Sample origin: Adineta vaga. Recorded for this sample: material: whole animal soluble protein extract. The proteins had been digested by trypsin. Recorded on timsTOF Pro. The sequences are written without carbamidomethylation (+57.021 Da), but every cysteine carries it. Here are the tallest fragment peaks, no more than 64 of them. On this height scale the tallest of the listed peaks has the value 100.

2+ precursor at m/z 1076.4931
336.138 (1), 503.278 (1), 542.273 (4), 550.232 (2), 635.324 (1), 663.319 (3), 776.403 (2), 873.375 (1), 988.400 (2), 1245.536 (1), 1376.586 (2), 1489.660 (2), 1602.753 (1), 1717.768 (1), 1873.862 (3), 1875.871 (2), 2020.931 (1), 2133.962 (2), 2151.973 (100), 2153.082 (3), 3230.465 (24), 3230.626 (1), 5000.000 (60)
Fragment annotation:
* 336.14 = b3
* 542.27 = y4
* 550.23 = b5
* 635.32 = a6
* 663.32 = b6
* 776.40 = b7
* 873.38 = y7
* 988.40 = y8
* 1245.54 = y10
* 1376.59 = y11
* 1489.66 = y12
* 1602.75 = y13
* 1717.77 = y14
* 1873.86 = y16
* 2020.93 = y17
* 2151.97 = parent
Interpretation: MFGVDILMEKDESDGYFR
Match probability: 0.45
Not ruled out: MFGVDIIMEKDESDGYFR 0.45
These differ only by I and L, which have the same mass.